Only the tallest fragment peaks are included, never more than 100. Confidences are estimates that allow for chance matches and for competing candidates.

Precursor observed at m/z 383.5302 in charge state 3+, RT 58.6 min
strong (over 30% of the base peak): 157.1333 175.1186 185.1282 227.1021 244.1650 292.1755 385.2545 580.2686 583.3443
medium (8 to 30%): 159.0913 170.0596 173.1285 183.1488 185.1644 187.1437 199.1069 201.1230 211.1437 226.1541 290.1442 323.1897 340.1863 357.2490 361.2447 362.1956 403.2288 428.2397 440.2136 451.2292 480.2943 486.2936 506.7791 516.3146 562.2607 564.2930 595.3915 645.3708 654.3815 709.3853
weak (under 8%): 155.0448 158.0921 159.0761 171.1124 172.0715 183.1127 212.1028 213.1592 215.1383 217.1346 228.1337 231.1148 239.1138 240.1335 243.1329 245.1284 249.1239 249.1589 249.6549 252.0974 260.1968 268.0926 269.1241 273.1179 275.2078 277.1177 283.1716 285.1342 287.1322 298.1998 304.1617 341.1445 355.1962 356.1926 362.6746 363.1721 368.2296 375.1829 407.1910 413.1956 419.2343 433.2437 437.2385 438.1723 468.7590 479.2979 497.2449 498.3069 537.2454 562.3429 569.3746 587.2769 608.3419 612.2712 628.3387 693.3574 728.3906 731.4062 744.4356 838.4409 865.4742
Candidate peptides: {"M[+15.9949]GAEVFHTLK": "strong"}
PTMs: oxidation on M1 | Elemental formula: C51H81N13O15S | Calculated mass: 1147.5696 Da | Error: -0.7 ppm | Backbone bonds with an ion: 5 of 9 | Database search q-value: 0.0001 | Protein's organism: Ruegeria pomeroyi | Neutral mass: 1147.569 Da | Residues the ladder does not order: M1-E4, L9-K10
Peak identities:
y2	260.1968
y3	361.2447
y4	498.3069
y4(2+)	249.6549
y5	645.3708
y5(2+)	323.1897
y6	744.4356
y4-18	480.2943
y5-17	628.3387
y7-18(2+)	428.2397
b3-64	212.1028
b4-64	341.1445
b5-64	440.2136
precursor-64(3+)	362.1956
Looks chimeric with: LAPELPK [z=2] - b2 185.1282, y2 244.1650, y3 357.2490, y4 486.2936, y5 583.3443, y6 654.3815

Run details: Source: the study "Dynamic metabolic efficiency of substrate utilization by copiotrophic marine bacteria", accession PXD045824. Organisms in this study: Alteromonas macleodii and Ruegeria pomeroyi DSS-3. The protease here was trypsin. Instrument = Orbitrap Fusion.